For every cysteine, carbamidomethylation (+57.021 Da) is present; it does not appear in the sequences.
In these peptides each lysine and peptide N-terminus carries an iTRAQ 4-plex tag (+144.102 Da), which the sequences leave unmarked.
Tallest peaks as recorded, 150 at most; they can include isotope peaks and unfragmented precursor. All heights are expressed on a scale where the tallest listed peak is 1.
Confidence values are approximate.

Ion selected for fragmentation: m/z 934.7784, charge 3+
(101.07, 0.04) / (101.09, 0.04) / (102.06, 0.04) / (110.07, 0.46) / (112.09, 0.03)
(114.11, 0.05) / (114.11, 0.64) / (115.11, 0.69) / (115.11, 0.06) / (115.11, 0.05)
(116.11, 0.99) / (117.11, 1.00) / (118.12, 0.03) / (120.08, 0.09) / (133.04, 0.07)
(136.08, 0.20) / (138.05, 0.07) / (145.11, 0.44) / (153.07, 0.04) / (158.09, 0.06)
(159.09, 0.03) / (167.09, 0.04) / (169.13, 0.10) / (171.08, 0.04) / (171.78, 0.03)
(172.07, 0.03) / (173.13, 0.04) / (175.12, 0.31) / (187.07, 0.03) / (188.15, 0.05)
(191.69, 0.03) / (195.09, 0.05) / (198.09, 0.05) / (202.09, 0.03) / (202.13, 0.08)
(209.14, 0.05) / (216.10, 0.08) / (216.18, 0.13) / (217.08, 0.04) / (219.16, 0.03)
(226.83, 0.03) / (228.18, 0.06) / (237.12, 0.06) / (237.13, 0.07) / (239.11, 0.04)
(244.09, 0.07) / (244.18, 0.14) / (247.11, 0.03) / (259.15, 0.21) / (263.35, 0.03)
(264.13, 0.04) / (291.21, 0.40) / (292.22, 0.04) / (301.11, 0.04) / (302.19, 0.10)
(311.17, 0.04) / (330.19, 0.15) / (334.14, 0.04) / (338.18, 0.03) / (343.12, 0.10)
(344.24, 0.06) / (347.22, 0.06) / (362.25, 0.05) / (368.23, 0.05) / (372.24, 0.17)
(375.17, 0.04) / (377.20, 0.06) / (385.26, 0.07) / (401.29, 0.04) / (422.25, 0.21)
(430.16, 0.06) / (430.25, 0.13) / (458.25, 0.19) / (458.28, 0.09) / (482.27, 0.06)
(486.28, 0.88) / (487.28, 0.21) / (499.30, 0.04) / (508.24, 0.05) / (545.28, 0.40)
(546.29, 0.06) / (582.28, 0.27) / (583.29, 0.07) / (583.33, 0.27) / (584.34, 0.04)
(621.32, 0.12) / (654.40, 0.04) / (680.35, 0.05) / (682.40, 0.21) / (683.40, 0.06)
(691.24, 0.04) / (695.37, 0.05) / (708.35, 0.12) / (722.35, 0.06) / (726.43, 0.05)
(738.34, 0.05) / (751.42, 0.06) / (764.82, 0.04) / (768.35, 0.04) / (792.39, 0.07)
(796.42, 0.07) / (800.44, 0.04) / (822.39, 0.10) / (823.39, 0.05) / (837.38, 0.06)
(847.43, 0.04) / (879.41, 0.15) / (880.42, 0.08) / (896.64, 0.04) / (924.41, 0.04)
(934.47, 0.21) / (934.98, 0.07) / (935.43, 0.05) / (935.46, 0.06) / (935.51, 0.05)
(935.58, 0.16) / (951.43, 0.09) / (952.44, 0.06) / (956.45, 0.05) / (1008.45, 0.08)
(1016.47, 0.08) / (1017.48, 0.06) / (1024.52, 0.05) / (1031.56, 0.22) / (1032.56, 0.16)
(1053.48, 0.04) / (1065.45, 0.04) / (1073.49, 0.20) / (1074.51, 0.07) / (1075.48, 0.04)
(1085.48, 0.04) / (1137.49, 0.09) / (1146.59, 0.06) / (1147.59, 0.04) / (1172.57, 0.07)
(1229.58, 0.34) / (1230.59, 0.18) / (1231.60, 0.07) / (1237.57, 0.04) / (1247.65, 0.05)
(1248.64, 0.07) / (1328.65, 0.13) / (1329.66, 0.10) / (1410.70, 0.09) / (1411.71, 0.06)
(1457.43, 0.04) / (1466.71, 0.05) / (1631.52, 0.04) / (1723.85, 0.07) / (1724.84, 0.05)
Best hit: VWDYNEGEVTHVGVGHSGNIMAMR
Conf.: 0.99
Calculated mass: 2801.3136 Da | Mass error: -0.1 ppm | Cleavages seen: 19 of 23 | From protein: Cilia- and flagella-associated protein 52 (Cfap52, Q5F201) | Position in protein: 571-594 | Observed mass: 2801.313 Da
Assigned peaks:
175.12,y1
377.20,y3
508.24,y4
621.32,y5
792.39,y7
879.41,y8
1016.47,y9
1073.49,y10
1172.57,y11
1229.58,y12
1328.65,y13
244.18,b1
430.25,b2
545.28,b3
708.35,b4
822.39,b5
951.43,b6
1008.45,b7
1137.49,b8
158.09,y1-17
216.18,a1
680.35,a4
301.11,internal NEG
338.18,internal VTH
430.16,internal NEGE
102.06,Imm-E
110.07,Imm-H
112.09,Imm-R-17
136.08,Imm-Y
159.09,Imm-W
145.11,cleaved tag
114.11,tag reporter
114.11,tag reporter
115.11,tag reporter
115.11,tag reporter
115.11,tag reporter
116.11,tag reporter
117.11,tag reporter
118.12,tag reporter iso1
546.29,b3 iso1
823.39,b5 iso1
880.42,y8 iso1
952.44,b6 iso1
1017.48,y9 iso1
1230.59,y12 iso1
1231.60,y12 iso2
1329.66,y13 iso1

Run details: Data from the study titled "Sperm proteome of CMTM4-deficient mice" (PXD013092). The origin of the sample is Mus musculus. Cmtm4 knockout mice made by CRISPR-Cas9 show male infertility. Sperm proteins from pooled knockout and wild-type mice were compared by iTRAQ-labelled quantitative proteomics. Sample details: material: sperm; itraq mix: Cmtm4 knockout and wild type. Cleavage enzyme: trypsin. Instrument used: Q Exactive.